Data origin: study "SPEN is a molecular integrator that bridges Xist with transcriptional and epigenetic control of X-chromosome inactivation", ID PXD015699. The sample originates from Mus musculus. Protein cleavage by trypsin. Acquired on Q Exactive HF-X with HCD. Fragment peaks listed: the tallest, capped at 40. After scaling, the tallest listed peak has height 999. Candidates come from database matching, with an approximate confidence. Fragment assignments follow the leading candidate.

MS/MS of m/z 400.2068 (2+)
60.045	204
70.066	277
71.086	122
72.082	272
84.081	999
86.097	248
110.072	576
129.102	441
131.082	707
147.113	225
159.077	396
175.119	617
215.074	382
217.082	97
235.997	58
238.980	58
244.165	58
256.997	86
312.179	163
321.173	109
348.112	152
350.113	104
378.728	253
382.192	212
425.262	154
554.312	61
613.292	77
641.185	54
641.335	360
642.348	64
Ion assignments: 175.119 (y1+), 312.179 (y2+), 425.262 (y3+), 554.312 (y4+), 641.335 (y5+), 321.173 (y5++), 159.077 (b2+), 60.045 (a1+), 131.082 (a2+), 217.082 (internal SE), 86.097 (imm. L/I), 110.072 (imm. H)
Best hit: SASELHR [99%]
Precursor mass error: +0.8 ppm
Backbone bonds with an ion: 5 of 6
Species: Mus musculus